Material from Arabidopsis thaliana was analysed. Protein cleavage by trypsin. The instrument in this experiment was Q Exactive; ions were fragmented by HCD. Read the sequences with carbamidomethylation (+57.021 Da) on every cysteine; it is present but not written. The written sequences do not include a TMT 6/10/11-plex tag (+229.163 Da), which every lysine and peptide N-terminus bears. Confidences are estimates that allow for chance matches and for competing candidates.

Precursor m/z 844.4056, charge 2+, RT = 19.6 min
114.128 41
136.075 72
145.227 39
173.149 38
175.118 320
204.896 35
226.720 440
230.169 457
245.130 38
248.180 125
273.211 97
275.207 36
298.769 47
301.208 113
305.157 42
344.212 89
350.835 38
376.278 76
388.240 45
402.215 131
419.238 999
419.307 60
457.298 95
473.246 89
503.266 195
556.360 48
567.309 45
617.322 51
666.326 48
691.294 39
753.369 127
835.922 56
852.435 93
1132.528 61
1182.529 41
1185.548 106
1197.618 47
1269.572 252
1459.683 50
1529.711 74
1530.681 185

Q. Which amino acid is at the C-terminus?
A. Arginine, symbol R.

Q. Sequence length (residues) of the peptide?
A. 14 residues.

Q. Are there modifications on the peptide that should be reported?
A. No.

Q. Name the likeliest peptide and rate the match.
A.
1) ASDYSVSSAGDPFR - 0.99

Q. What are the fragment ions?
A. Y immonium at 136.075, y_1+ at 175.118, whole tag at 230.169, PF internal at 245.130, a_1+ at 273.211, b_1+ at 301.208, y_2-NH3+ at 305.157, b_2+ at 388.240, y_3-NH3+ at 402.215, y_3+ at 419.238, b_3+ at 503.266, b_4+ at 666.326, b_5+ at 753.369, b_6+ at 852.435, y_11+ at 1185.548, b_11+ at 1269.572

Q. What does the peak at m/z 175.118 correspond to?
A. The annotation at m/z 175.118 is y_1+, which stands for the last residue (R), charge 1+.

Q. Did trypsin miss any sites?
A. Zero missed sites.